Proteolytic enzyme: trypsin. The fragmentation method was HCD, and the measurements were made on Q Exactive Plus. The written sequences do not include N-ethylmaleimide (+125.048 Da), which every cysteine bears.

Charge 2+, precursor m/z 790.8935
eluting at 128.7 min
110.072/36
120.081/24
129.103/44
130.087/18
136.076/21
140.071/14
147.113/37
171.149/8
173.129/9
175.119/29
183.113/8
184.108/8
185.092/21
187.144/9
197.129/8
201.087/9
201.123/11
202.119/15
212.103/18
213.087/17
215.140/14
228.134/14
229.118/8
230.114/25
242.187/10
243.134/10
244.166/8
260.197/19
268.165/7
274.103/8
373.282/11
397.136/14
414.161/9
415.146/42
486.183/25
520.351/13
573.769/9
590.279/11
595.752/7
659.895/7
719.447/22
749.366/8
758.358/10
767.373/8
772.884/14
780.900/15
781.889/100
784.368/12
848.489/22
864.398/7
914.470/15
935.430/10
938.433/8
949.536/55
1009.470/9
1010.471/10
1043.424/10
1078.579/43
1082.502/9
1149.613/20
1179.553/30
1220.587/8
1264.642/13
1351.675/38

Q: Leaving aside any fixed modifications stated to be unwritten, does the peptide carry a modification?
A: Negative.

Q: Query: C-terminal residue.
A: Lysine, K.

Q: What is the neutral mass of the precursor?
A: 1579.772 Da; that is (m/z − 1.00728) times 2.

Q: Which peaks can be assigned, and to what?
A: y_1 +K = 147.113, y_2 +I = 260.197, y_3 +L = 373.282, y_4 +F = 520.351, y_6 +AQ = 719.447, y_7 +E = 848.489, y_8 +T = 949.536, y_9 +E = 1078.579, y_10 +A = 1149.613, y_11 +D = 1264.642, y_12 +S = 1351.675, b_2 +QT = 230.114, y_1-H2O = 129.103, y_1-NH3 = 130.087, y_2-H2O = 242.187, b_2-H2O = 212.103, b_2-NH3 = 213.087, b_4-H2O = 414.161, b_4-NH3 = 415.146, b_5-NH3 = 486.183, b_10-H2O = 1043.424, a_2 = 202.119, precursor-H2O^2 = 781.889, internal-AE = 201.087, internal-SDA = 274.103, Imm-F = 120.081

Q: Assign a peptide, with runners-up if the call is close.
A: QTSDAETEAQFLIK, probability 99%

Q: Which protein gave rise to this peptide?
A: Chromodomain-helicase-DNA-binding protein 1 (Chd1, Q6NP59), residues 358 to 371.

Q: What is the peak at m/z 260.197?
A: Ion y_2 is the peak at m/z 260.197: the last 2 residues (IK), charge 1+.

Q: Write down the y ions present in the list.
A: y1, y2, y3, y4, y6, y7, y8, y9, y10, y11 and y12.

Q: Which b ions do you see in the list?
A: b2.